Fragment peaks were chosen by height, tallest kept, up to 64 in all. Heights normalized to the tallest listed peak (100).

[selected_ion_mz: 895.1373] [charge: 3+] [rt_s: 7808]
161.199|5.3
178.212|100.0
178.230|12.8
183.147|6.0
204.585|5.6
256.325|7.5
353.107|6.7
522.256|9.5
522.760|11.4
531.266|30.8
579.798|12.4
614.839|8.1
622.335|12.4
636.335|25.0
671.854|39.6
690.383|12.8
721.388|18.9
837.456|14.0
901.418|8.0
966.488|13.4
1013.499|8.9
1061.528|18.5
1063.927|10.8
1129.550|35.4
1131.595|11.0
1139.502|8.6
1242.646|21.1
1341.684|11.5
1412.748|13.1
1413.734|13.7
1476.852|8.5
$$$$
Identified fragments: {"b12++": 671.854, "y9+": 1129.550, "b9++": 531.266, "b11++": 636.335, "y10+": 1242.646, "b13++": 721.388, "b9+": 1061.528, "y7+": 837.456, "y8+": 966.488, "y12+": 1412.748, "y6+": 690.383, "b10++": 579.798, "y11+": 1341.684, "b9-NH3++": 522.760, "b9-H2O++": 522.256}
Suggested sequence: NTHRHSITNPLAVLYEFTSQNIK, probability 0.90
Formula: C119H187N35O36
Theoretical neutral mass: 2682.3878 Da
Precursor mass error: +0.8 ppm
Cleavages seen: 9 of 22
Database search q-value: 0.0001
Precursor neutral mass: 2682.390 Da
Residues whose order the peaks leave open: N1-N9, T18-K23

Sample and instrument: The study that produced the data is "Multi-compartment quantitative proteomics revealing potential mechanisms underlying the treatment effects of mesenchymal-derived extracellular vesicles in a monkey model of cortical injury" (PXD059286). Sample source (organism): Macaca mulatta. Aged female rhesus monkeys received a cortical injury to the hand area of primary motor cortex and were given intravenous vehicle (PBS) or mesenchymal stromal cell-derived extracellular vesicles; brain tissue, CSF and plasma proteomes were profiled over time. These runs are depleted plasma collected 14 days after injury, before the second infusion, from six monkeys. Sample details: material: depleted plasma; health: cortical injury of primary motor cortex; time: 14 days after injury (before second infusion). Protein cleavage by trypsin. Tandem mass spectra were obtained on Orbitrap Fusion Lumos by means of HCD fragmentation.